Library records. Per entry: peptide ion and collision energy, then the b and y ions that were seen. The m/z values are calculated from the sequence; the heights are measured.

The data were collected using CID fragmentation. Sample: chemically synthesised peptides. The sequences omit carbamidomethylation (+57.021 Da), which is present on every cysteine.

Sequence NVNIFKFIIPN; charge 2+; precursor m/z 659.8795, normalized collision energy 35
> 214.119(20) (b2)
> 230.114(330) (y2)
> 328.162(60) (b3)
> 343.198(160) (y3)
> 432.242(20) (b7(2+))
> 441.246(190) (b4)
> 456.282(50) (y4)
> 488.784(20) (b8(2+))
> 496.302(20) (y8(2+))
> 545.326(120) (b9(2+))
> 553.324(30) (y9(2+))
> 588.314(50) (b5)
> 593.853(40) (b10(2+))
> 603.350(180) (y5)
> 716.409(20) (b6)
> 731.445(30) (y6)
> 863.477(30) (b7)
> 878.513(100) (y7)
> 976.561(210) (b8)
> 991.598(50) (y8)
> 1089.646(1000) (b9)
> 1105.641(90) (y9)

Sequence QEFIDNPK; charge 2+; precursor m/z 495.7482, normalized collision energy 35
> 244.166(67) (y2)
> 258.108(33) (b2)
> 358.208(200) (y3)
> 367.198(233) (y6(2+))
> 473.235(1000) (y4)
> 586.320(233) (y5)
> 733.388(167) (y6)

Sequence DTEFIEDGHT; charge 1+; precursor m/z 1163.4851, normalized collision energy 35
> 429.173(80) (y4)
> 493.193(40) (b4)
> 558.215(90) (y5)
> 606.277(40) (b5)
> 671.299(70) (y6)
> 735.320(30) (b6)
> 818.368(190) (y7)
> 850.346(40) (b7)
> 907.368(90) (b8)
> 947.411(50) (y8)
> 1044.427(1000) (b9)
> 1048.458(290) (y9)